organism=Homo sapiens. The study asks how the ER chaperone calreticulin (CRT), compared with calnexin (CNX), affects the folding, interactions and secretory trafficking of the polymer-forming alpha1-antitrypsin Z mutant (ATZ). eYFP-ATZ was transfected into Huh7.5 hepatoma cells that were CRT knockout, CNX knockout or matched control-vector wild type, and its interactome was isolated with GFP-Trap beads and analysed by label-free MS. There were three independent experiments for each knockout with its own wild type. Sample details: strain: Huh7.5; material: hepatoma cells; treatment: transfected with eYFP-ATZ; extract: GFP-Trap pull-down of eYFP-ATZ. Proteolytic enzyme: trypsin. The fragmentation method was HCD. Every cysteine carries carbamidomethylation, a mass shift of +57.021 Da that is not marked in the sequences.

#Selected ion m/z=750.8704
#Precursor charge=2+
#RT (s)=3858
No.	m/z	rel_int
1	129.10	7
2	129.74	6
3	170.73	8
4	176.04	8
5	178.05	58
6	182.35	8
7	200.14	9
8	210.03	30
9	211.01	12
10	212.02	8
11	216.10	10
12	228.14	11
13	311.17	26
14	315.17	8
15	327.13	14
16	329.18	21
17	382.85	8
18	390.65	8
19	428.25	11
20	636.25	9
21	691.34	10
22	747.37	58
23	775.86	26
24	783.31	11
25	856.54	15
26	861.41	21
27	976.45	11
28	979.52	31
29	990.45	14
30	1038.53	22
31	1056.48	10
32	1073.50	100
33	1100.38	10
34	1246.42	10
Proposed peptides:
1) LSQVPDNPPDYQK	90%
Modified residues: none
Calculated mass: 1499.7256 Da
Precursor mass error: +0.4 ppm
Backbone bonds with an ion: 5 of 12
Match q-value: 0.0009
From protein: Lanosterol synthase (LSS, P48449)
Order not shown by the fragments: L1-Q3, P8-K13
Ions assigned: 747.37 is y6, 861.41 is y7, 976.45 is y8, 1073.50 is y9, 329.18 is b3, 428.25 is b4, 129.10 is y1-H2O, 1056.48 is y9-NH3, 311.17 is b3-H2O, 200.14 is QV-CO internal, 216.10 is SQ internal, 228.14 is QV internal, 315.17 is SQV internal, 327.13 is PDN internal